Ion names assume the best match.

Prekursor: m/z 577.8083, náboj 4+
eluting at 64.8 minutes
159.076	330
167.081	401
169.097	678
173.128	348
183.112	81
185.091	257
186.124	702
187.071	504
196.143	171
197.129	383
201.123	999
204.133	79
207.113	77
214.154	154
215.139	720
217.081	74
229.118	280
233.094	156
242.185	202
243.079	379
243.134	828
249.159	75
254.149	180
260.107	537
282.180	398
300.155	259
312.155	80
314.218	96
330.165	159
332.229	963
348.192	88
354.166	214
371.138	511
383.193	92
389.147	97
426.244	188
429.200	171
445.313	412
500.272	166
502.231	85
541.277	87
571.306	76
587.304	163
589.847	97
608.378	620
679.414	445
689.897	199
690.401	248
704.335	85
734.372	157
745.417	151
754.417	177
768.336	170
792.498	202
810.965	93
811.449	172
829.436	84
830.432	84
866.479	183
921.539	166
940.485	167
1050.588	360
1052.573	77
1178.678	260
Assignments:
y2: 332.229
y3: 445.313
y4: 608.378
y5: 679.414
y6: 792.498
y7: 921.539
y8: 1050.588
y9: 1178.678
y9++: 589.847
y11++: 689.897
y12++: 754.417
y13++: 810.965
b2: 187.071
b3: 300.155
b4: 429.200
y2-H2O: 314.218
y12-H2O++: 745.417
y14-NH3++: 866.479
y17-H2O++: 1052.573
a2: 159.076
internal IES-H2O: 312.155
internal IES: 330.165
internal LAY: 348.192
internal EMQ-H2O: 371.138
internal EMQ: 389.147
internal LKEE: 500.272
internal LEMQ: 502.231
y11++ isotope: 690.401
Top hit: ADLEMQIESLKEELAYLK[Carbamidomethyl]K 0.40; alternatively ADLEMQIESLKEELAYLKK[Carbamidomethyl] 0.35

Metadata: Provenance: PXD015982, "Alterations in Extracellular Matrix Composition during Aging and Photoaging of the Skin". Taxon: Homo sapiens. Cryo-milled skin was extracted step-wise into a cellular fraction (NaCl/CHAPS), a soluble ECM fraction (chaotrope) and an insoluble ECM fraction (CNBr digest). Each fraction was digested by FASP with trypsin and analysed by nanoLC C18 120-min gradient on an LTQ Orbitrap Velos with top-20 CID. Experimental condition: material: skin, inner arm (sun-protected). Protein cleavage by trypsin. Run on LTQ Orbitrap Velos.